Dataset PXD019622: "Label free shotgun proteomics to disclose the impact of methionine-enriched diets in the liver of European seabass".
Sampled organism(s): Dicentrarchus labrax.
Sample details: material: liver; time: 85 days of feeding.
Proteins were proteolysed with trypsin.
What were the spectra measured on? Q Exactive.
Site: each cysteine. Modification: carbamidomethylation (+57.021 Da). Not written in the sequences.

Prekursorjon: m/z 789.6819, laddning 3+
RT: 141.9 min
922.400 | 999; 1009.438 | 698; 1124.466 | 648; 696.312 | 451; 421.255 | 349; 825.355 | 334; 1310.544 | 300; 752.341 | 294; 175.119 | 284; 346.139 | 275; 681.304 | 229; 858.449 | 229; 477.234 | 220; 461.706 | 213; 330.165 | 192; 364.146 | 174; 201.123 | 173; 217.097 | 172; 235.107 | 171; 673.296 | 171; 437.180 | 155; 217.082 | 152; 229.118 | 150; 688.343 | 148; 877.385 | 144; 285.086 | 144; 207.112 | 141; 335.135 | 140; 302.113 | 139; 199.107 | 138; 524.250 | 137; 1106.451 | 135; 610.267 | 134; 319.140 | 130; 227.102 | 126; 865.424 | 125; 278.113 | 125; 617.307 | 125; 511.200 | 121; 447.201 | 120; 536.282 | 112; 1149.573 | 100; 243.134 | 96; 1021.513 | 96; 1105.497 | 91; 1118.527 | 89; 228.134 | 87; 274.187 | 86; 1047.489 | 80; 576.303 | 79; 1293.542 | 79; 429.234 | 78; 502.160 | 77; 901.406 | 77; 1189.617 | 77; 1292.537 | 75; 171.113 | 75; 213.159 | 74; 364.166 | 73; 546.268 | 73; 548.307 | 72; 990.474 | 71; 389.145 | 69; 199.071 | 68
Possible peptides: {"FSELVYNGFWDSPECDFVR": 0.99}
Share of listed intensity explained: 68%
Cleavages seen: 14 of 18
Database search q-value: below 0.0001
Measured neutral mass: 2366.024 Da
Residues the ladder does not order: F1-S2, Y6-F9
Matched peaks: {"y(1)+": 175.119, "int SE-H2O": 199.071, "int PE-CO": 199.107, "a(2)+": 207.112, "int LV": 213.159, "int SE": 217.082, "b(2)-H2O+": 217.097, "int PE": 227.102, "b(2)+": 235.107, "int EL": 243.134, "y(2)+": 274.187, "int YN": 278.113, "int WD": 302.113, "int NGF": 319.140, "int SEL": 330.165, "int YNG": 335.135, "b(3)-H2O+": 346.139, "b(3)+": 364.146, "int WDS": 389.145, "y(3)+": 421.255, "int SELV": 429.234, "y(7)++": 461.706, "b(4)+": 477.234, "int PECD": 502.160, "y(4)+": 536.282, "a(5)+": 548.307, "b(5)+": 576.303, "y(5)+": 696.312, "y(6)+": 825.355, "y(7)+": 922.400, "y(8)+": 1009.438, "y(9)-H2O+": 1106.451, "y(9)+": 1124.466, "y(10)-H2O+": 1292.537, "y(10)-H2O+ M+1": 1293.542, "y(10)+": 1310.544}
Probable second peptide in the scan: VEPGSTCAVFGLGAVGLAAVM(ox)GCK [z=3] - b(2)+ 229.118, y(3)+ 364.166, y(4)+ 511.200, y(5)+ 610.267, y(6)+ 681.304, y(7)+ 752.341, y(8)+ 865.424, b(9)+ 901.406, y(10)+ 1021.513, b(11)+ 1105.497, y(12)+ 1149.573